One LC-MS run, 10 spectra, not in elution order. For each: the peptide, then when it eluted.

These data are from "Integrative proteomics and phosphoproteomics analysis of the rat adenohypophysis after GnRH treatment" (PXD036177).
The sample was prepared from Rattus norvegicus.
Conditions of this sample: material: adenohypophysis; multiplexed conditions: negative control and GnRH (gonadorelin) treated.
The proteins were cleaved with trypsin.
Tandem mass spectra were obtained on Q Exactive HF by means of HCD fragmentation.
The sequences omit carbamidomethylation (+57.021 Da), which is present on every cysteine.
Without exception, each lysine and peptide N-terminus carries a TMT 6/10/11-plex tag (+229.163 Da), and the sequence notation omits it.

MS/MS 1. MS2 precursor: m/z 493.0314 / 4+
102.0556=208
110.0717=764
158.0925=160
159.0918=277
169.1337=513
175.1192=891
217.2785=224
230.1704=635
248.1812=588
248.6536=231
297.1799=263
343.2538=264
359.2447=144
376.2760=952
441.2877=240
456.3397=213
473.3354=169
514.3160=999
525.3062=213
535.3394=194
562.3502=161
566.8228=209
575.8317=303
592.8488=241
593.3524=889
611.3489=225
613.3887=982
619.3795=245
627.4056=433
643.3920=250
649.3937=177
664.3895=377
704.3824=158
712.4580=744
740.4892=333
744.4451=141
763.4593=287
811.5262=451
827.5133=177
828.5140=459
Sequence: KEFGETAEGWK, probability 99%
What each peak is:
imm(E) 102.0556
imm(W) 159.0918
intact tag 230.1704
y1-NH3+ 359.2447
y1+ 376.2760
b5++ 525.3062
y2+ 562.3502
b6-H2O++ 566.8228
b6++ 575.8317
b7++ 611.3489
y3+ 619.3795
b9++ 704.3824
Apparently also in the isolation window: NLGVVVAPHALR, charge 3, m/z 492.31; its peaks: y1+ 175.1192, b3+ 514.3160, y5+ 593.3524, b4+ 613.3887, y6+ 664.3895, b5+ 712.4580, y7+ 763.4593, b6+ 811.5262
Elution time: 34.8 minutes

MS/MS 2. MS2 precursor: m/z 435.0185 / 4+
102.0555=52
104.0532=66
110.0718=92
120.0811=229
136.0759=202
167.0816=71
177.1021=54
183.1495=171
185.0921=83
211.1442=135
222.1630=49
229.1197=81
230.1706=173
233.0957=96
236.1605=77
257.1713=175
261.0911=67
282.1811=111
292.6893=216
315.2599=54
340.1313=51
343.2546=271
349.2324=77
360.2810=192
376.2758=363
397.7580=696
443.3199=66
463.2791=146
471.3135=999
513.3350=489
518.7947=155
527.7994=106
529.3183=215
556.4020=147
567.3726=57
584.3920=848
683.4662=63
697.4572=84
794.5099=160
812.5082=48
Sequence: LQLVEMPLAHK, probability 99%
What each peak is:
imm(E) 102.0555
imm(M) 104.0532
imm(H) 110.0718
int. PL-CO 183.1495
int. PL 211.1442
int. VE 229.1197
intact tag 230.1706
int. EM-CO 233.0957
y2++ 257.1713
int. EM 261.0911
int. PLA 282.1811
y3++ 292.6893
a1+ 315.2599
b1+ 343.2546
y4++ 349.2324
y1+ 376.2758
y5++ 397.7580
a2+ 443.3199
y6++ 463.2791
b2+ 471.3135
y2+ 513.3350
y7-H2O++ 518.7947
y7++ 527.7994
a3+ 556.4020
b3-NH3+ 567.3726
b3+ 584.3920
b4+ 683.4662
y4+ 697.4572
y5+ 794.5099
b5+ 812.5082
Elution time: 46.7 minutes

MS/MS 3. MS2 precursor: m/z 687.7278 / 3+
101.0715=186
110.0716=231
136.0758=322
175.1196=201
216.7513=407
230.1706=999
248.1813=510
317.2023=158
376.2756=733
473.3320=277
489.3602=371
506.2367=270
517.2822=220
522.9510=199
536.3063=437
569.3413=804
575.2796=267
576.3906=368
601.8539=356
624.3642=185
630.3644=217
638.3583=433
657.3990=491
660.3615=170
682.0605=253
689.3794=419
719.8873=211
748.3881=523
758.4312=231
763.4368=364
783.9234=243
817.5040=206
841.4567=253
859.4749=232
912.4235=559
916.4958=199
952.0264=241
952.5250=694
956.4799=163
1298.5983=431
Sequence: SAEIQTPKPDCK, probability 99%
What each peak is:
imm(Q) 101.0715
intact tag 230.1706
b1+ 317.2023
y1+ 376.2756
b3+ 517.2822
y2+ 536.3063
y6++ 601.8539
b4+ 630.3644
b8++ 657.3990
prec-NH3+++ 682.0605
y4+ 748.3881
b5+ 758.4312
b10++ 763.4368
b6-H2O+ 841.4567
b6+ 859.4749
Elution time: 25.7 minutes

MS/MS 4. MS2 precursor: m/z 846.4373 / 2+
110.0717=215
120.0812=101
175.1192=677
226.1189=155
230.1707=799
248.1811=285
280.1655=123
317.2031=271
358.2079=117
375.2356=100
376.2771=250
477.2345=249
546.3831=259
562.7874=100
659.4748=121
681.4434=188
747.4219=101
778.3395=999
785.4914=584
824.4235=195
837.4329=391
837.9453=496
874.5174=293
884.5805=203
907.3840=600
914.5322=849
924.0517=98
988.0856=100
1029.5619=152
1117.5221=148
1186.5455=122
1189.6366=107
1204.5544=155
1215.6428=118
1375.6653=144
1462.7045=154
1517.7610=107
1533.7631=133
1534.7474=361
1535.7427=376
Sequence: SCWDEPLSITVR, probability 99%
What each peak is:
y1+ 175.1192
intact tag 230.1707
b1+ 317.2031
y3-NH3+ 358.2079
y3+ 375.2356
b2+ 477.2345
b4+ 778.3395
y7+ 785.4914
prec-H2O++ 837.4329
b5+ 907.3840
y8+ 914.5322
y9+ 1029.5619
b7+ 1117.5221
b8-H2O+ 1186.5455
b8+ 1204.5544
y10+ 1215.6428
y11+ 1375.6653
b11+ 1517.7610
Elution time: 45.2 minutes

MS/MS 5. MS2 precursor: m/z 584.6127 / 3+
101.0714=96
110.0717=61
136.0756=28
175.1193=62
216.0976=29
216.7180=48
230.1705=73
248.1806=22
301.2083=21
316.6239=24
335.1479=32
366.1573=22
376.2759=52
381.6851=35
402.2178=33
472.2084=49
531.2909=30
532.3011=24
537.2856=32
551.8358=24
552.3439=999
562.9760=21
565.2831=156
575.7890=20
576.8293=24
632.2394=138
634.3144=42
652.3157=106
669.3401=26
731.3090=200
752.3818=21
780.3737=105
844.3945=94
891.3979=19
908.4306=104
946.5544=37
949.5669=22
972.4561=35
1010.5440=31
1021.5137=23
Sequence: DGYSQQIVCHCR, probability 99%
What each peak is:
imm(Q) 101.0714
imm(H) 110.0717
imm(Y) 136.0756
y1+ 175.1193
int. SQ 216.0976
intact tag 230.1705
y4++ 316.6239
y2+ 335.1479
y5++ 366.1573
b2+ 402.2178
y3+ 472.2084
a3+ 537.2856
b3+ 565.2831
y4+ 632.2394
b4+ 652.3157
y5+ 731.3090
a5+ 752.3818
b5+ 780.3737
y6+ 844.3945
b6-NH3+ 891.3979
b6+ 908.4306
y7+ 972.4561
b7+ 1021.5137
Elution time: 17.5 minutes

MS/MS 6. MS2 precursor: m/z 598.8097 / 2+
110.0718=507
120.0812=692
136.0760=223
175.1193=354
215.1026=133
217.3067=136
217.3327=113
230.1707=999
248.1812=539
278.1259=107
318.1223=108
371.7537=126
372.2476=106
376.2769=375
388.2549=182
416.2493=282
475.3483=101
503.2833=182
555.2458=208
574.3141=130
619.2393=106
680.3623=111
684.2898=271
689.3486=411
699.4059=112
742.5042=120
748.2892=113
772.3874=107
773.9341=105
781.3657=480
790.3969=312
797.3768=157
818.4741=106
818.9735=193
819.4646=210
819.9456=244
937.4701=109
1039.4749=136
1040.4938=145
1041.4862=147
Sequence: WPVSYCR, probability 85%
What each peak is:
imm(Y) 136.0760
y1+ 175.1193
intact tag 230.1707
y2-NH3+ 318.1223
a1+ 388.2549
b1+ 416.2493
b4+ 699.4059
y6+ 781.3657
Elution time: 34.8 minutes

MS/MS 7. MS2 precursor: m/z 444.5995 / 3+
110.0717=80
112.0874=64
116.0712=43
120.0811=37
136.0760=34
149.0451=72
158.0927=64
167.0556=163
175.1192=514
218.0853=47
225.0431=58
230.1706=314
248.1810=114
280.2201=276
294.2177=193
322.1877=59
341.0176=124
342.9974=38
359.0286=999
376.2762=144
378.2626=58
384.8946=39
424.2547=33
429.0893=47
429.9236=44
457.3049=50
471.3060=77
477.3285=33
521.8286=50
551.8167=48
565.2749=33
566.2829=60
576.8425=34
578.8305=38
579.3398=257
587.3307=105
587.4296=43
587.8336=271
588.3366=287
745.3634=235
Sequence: KPAWTDR, probability 98%
What each peak is:
imm(R-NH3) 112.0874
y1-NH3+ 158.0927
y1+ 175.1192
intact tag 230.1706
b1++ 294.2177
b3++ 378.2626
b4++ 471.3060
b5++ 521.8286
b6++ 579.3398
b1+ 587.4296
y6+ 745.3634
Elution time: 21.4 minutes

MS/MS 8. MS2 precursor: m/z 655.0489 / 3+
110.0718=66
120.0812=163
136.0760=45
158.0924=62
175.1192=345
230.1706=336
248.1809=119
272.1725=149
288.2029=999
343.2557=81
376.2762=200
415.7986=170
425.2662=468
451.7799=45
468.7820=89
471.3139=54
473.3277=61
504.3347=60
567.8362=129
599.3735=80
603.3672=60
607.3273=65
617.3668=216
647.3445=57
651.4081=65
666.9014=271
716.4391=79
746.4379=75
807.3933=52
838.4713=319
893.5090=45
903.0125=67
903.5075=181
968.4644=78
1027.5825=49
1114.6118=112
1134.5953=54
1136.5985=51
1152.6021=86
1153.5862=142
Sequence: FKDSPTVVVEDLR, probability 99%
What each peak is:
imm(F) 120.0812
y1-NH3+ 158.0924
y1+ 175.1192
intact tag 230.1706
y2+ 288.2029
b3++ 425.2662
b4++ 468.7820
b6++ 567.8362
b7++ 617.3668
b8++ 666.9014
b9++ 716.4391
b11++ 838.4713
y9+ 1027.5825
y10+ 1114.6118
Apparently also in the isolation window: LQQFFNER, charge 2, m/z 655.86; its peaks: b2+ 471.3139, b3+ 599.3735, b4+ 746.4379, b5+ 893.5090, y7+ 968.4644, b7+ 1136.5985
Elution time: 42.6 minutes

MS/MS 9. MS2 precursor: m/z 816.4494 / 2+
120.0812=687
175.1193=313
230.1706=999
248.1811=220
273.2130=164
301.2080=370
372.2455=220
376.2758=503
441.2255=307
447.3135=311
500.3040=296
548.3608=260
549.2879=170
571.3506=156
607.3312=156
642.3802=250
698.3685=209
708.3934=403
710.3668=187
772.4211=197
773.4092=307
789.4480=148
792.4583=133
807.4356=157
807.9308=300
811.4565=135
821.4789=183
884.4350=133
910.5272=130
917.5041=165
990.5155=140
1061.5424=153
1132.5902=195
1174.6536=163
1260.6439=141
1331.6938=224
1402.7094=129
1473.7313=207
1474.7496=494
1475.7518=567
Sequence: AAQAAFQLGSPWR, probability 99%
What each peak is:
imm(F) 120.0812
y1+ 175.1193
intact tag 230.1706
a1+ 273.2130
b1+ 301.2080
b2+ 372.2455
y3-NH3+ 441.2255
b3+ 500.3040
b4+ 571.3506
b5+ 642.3802
y6-NH3+ 698.3685
b6-NH3+ 772.4211
b6+ 789.4480
prec-H2O++ 807.4356
prec-NH3++ 807.9308
b7+ 917.5041
y8+ 990.5155
y9+ 1061.5424
y10+ 1132.5902
b10+ 1174.6536
y11+ 1260.6439
y12+ 1331.6938
Elution time: 44.9 minutes

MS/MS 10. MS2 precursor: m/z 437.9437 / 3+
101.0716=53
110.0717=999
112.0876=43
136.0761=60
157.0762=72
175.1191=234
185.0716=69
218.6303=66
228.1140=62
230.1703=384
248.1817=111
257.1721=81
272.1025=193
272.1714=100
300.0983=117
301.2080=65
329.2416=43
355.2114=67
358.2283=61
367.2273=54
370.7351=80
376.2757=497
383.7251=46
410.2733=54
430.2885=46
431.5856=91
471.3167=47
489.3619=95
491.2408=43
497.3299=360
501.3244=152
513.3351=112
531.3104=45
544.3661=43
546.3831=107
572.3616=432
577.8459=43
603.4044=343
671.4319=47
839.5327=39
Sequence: TVAAHGGLK, probability 99%
What each peak is:
imm(H) 110.0717
intact tag 230.1703
b5++ 355.2114
y5++ 370.7351
y1+ 376.2757
b6++ 383.7251
b2+ 430.2885
y2+ 489.3619
b3+ 501.3244
a4+ 544.3661
y3+ 546.3831
b4+ 572.3616
y4+ 603.4044
Elution time: 17.3 minutes